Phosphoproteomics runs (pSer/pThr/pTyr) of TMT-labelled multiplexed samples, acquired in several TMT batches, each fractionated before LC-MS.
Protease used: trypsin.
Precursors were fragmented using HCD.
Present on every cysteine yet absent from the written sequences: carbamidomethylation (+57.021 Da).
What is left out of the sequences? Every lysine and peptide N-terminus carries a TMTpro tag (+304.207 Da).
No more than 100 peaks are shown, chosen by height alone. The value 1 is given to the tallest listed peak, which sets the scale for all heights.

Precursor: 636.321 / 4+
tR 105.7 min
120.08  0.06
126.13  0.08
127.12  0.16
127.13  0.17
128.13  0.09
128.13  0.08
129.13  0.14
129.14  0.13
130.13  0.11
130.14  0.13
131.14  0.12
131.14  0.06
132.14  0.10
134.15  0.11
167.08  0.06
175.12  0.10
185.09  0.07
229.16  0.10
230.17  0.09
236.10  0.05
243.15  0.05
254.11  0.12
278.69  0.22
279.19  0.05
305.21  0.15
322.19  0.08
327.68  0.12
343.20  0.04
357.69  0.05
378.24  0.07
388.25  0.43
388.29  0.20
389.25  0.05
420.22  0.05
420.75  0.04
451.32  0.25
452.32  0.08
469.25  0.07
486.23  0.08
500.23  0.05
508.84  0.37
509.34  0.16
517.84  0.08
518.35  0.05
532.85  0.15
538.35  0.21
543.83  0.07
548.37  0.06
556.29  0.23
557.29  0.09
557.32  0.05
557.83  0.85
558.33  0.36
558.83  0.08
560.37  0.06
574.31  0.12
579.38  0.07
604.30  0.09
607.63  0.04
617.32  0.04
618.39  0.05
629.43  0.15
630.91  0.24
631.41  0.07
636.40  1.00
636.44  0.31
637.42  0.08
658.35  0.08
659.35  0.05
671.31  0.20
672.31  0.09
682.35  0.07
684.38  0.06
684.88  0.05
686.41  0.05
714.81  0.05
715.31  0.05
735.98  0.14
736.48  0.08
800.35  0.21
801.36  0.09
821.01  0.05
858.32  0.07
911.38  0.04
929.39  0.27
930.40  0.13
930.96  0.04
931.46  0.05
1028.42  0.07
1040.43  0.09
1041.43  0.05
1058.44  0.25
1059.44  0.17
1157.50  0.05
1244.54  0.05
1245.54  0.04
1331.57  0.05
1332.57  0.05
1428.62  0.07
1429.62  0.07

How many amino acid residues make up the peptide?
Number of residues: 16.

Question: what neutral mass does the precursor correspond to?
With 1.00728 as the proton mass, (m/z − 1.00728) × 4 = 2541.255 Da.

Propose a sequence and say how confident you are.
T(+79.97)PVKPSSVEEEDSFFR (high)

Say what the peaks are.
b4(2+) = 557.83; b4-H3PO4(2+) = 508.84; b4(2+) isotope = 558.33; y7 = 929.39; y8 = 1058.44; y4 = 556.29; y6 = 800.35; y5 = 671.31; y8 isotope = 1059.44; reporter ion = 127.13; b4-H3PO4(2+) isotope = 509.34; reporter ion = 127.12; whole tag = 305.21; internal PVK = 629.43; reporter ion = 129.13; y7 isotope = 930.40; reporter ion = 129.14; reporter ion = 130.14; reporter ion = 131.14; reporter ion = 134.15; reporter ion = 130.13; y1 = 175.12; reporter ion = 132.14; y6 isotope = 801.36; y5 isotope = 672.31; reporter ion = 128.13; y8-H2O = 1040.43; y4 isotope = 557.29; reporter ion = 128.13; b1 = 486.23; b4(2+) 2nd isotope = 558.83; reporter ion = 126.13; y2 = 322.19; y12 isotope = 1429.62; y12 = 1428.62; b3 = 682.35; y3 = 469.25; internal PS = 185.09; internal PS-H2O = 167.08; reporter ion = 131.14; b7-H2O(2+) = 684.38; F immonium = 120.08; y9 = 1157.50; y10 = 1244.54; y12(2+) = 714.81; y11 = 1331.57; b7-H2O(2+) isotope = 684.88; y11 isotope = 1332.57; y13(2+) isotope = 931.46; internal PSSVE = 500.23; y8-H2O isotope = 1041.43; y12(2+) isotope = 715.31; y7-H2O = 911.38; y13(2+) = 930.96; y10 isotope = 1245.54

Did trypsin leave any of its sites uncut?
Missed cleavages: none.

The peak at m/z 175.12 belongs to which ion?
The signal at m/z 175.12 is annotated y1: the last residue (R), charge 1+.